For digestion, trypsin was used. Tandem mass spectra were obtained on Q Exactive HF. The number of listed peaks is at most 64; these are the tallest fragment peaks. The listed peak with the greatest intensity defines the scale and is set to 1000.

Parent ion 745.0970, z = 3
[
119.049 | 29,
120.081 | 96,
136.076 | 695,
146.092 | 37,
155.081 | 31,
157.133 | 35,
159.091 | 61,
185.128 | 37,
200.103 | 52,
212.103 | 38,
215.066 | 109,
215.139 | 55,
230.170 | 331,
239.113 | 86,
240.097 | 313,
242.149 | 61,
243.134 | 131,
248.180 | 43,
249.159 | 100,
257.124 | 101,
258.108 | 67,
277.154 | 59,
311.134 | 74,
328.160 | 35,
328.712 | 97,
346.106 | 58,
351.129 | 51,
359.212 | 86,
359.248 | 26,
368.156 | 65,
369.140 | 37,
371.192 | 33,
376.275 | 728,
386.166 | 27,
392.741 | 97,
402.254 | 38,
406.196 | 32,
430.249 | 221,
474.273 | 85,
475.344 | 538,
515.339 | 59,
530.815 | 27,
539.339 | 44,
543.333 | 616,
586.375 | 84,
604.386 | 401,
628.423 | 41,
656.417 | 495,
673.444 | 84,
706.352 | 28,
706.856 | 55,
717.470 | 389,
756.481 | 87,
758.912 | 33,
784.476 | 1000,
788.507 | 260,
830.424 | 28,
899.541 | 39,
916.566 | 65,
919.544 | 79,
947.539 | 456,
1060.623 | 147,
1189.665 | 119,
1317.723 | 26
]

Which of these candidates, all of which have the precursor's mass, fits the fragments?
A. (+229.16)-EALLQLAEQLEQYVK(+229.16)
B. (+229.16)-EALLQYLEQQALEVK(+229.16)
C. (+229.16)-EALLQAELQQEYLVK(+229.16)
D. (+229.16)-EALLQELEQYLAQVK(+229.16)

B

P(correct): 99%
Peak annotations: 376.275 (y1) | 475.344 (y2) | 604.386 (y3) | 717.470 (y4) | 788.507 (y5) | 916.566 (y6) | 359.212 (b1) | 430.249 (b2) | 543.333 (b3) | 656.417 (b4) | 784.476 (b5) | 947.539 (b6) | 1060.623 (b7) | 1189.665 (b8) | 1317.723 (b9) | 359.248 (y1-NH3) | 586.375 (y3-H2O) | 899.541 (y6-NH3) | 402.254 (a2) | 515.339 (a3) | 628.423 (a4) | 756.481 (a5) | 919.544 (a6) | 157.133 (internal-AL-CO) | 185.128 (internal-AL) | 200.103 (internal-QA) | 215.139 (internal-LE-CO) | 240.097 (internal-EQ-H2O) | 242.149 (internal-LQ) | 243.134 (internal-LE) | 249.159 (internal-YL-CO) | 257.124 (internal-QQ) | 258.108 (internal-EQ) | 277.154 (internal-YL) | 328.160 (internal-QQA) | 368.156 (internal-EQQ-H2O) | 371.192 (internal-LEQ) | 386.166 (internal-EQQ) | 406.196 (internal-YLE) | 136.076 (imm(Y)) | 230.170 (whole tag)